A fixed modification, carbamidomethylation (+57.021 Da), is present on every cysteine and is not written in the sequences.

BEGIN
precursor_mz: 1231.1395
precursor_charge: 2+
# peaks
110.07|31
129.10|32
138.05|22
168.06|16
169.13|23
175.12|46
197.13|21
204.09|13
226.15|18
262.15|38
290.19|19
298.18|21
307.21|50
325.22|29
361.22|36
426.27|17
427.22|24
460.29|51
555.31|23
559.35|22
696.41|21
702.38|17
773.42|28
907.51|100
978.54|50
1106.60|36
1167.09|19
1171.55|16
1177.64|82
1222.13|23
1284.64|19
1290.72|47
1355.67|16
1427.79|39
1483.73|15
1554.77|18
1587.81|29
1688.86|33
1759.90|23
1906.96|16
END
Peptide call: KPVTEFATCHLAQAPNHVVVSR (confidence 99%)
Modified residues: only the fixed ones
Elemental formula: C108H173N33O31S
Monoisotopic mass: 2460.2696 Da
Error: -2.1 ppm
Matched intensity: 91%
Backbone bonds with an ion: 20 of 21
Order not fixed by the main ion series: P15-N16
Peak assignments:
| m/z | ion |
|---|---|
| 907.51 | y8 |
| 1177.64 | y11 |
| 460.29 | y4 |
| 978.54 | y9 |
| 307.21 | b3-H2O |
| 1290.72 | y12 |
| 175.12 | y1 |
| 1427.79 | y13 |
| 262.15 | y2 |
| 1106.60 | y10 |
| 361.22 | y3 |
| 1688.86 | y15 |
| 110.07 | imm. H |
| 1587.81 | y14 |
| 325.22 | b3 |
| 773.42 | b7 |
| 427.22 | PVTE internal |
| 169.13 | PV-CO internal |
| 1222.13 | precursor-H2O++ |
| 1759.90 | y16 |
| 555.31 | b5 |
| 559.35 | y5 |
| 298.18 | PVT internal |
| 696.41 | y6 |
| 197.13 | PV internal |
| 1284.64 | b11 |
| 1167.09 | y21++ |
| 1554.77 | b14 |
| 226.15 | b2 |
| 426.27 | b4 |
| 702.38 | b6 |
| 1906.96 | y17 |
| 1171.55 | b10 |
| 1355.67 | b12 |
| 1483.73 | b13 |

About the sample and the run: Sample source (organism): Rattus norvegicus. Sample conditions: method: nanoLC-MS/MS, data-dependent acquisition, label-free. Proteins were subjected to digestion with trypsin.